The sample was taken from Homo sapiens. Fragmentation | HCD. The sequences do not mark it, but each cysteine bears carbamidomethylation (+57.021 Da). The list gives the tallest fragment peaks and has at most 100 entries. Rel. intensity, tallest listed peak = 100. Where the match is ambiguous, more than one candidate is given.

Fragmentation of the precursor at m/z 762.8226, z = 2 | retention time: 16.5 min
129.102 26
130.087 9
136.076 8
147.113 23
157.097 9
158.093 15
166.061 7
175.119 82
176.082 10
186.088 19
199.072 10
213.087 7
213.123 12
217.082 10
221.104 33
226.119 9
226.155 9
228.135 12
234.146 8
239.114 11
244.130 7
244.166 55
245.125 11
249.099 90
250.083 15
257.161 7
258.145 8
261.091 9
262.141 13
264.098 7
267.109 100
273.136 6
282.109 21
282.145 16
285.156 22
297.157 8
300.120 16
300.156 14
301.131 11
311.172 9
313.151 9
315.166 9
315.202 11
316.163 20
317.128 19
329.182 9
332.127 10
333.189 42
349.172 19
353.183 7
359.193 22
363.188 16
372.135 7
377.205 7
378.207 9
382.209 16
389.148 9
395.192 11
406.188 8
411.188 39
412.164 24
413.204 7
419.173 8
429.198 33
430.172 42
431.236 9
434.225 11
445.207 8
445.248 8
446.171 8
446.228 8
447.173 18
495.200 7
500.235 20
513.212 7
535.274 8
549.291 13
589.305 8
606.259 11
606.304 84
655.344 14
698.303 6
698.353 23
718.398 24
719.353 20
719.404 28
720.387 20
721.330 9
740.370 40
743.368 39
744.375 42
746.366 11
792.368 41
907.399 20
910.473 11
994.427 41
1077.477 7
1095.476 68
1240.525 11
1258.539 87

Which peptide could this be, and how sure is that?
#1 EHYTSDADGLCTR 99%

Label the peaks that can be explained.
175.119 y1, 606.304 y5, 721.330 y6, 792.368 y7, 907.399 y8, 994.427 y9, 1095.476 y10, 1258.539 y11, 698.303 y12 2+, 267.109 b2, 430.172 b3, 158.093 y1-NH3, 419.173 y3-NH3, 1240.525 y11-H2O, 249.099 b2-H2O, 412.164 b3-H2O, 513.212 b4-H2O, 239.114 a2, 446.171 internal DGLC, 136.076 imm(Y)